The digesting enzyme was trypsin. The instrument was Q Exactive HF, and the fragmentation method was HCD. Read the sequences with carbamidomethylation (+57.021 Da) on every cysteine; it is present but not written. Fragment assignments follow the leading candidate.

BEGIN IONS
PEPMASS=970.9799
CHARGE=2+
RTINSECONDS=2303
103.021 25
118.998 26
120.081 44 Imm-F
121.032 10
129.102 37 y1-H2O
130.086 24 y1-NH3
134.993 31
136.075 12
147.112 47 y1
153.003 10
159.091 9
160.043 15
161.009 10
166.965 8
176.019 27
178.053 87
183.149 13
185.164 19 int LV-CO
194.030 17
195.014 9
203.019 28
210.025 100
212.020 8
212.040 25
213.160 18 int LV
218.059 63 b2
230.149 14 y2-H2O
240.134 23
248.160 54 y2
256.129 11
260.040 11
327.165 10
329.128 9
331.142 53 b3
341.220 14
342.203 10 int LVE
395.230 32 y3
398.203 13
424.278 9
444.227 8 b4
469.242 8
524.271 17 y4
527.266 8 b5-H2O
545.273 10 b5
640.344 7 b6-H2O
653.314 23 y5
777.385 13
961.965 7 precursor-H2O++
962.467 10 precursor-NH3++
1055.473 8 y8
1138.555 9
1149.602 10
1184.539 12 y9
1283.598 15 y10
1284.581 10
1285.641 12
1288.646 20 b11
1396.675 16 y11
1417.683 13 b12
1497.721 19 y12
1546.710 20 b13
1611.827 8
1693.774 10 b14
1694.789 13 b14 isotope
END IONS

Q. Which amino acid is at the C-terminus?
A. Lysine [K].

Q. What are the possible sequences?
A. GCILTLVERMDEEFTK
Reliability: 0.99
Next best: nothing close

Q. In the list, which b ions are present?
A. b2, b3, b4, b5, b11, b12, b13 and b14.

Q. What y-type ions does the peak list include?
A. y1, y2, y3, y4, y5, y8, y9, y10, y11 and y12.